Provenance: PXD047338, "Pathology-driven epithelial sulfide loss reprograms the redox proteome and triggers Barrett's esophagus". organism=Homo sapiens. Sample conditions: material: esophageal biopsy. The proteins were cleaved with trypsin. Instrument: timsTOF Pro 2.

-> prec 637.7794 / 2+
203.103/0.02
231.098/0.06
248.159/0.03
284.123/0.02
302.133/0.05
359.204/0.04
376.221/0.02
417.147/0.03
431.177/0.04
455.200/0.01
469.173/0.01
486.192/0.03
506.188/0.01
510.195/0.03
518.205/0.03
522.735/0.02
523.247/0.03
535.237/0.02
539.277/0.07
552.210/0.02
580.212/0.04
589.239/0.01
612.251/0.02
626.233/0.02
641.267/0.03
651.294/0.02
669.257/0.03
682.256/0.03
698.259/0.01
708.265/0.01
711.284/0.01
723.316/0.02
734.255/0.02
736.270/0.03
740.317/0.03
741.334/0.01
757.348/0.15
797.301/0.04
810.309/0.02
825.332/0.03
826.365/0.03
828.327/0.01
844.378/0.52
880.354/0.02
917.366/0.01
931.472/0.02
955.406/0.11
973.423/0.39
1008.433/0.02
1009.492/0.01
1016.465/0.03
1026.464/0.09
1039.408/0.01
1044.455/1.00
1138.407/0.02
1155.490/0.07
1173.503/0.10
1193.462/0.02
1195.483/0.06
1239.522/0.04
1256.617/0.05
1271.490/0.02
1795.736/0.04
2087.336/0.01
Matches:
1. TEAESW(diox)YQTK, 90%
Modified residues: dioxidation on W6
Calculated monoisotopic mass: 1273.5463 Da
Precursor mass error: -1.6 ppm
Explained intensity: 75%
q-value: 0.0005
Source protein: Keratin, type II cytoskeletal 5 (KRT5, P13647)
Protein's organism: Homo sapiens
Neutral mass: 1273.544 Da
Order taken from the database: T9-K10
Annotated peaks:
y2: 248.159
y3: 376.221
y4: 539.277
y5: 757.348
y6: 844.378
y7: 973.423
y8: 1044.455
y8++: 522.735
y9: 1173.503
b2: 231.098
b3: 302.133
b4: 431.177
b5: 518.205
b6: 736.270
y5-NH3: 740.317
y6-H2O: 826.365
y7-H2O: 955.406
y8-H2O: 1026.464
y9-H2O: 1155.490
b3-H2O: 284.123
a2: 203.103
int SW(diox)Y: 469.173
int AESW(diox): 506.188
int W(diox)YQ: 510.195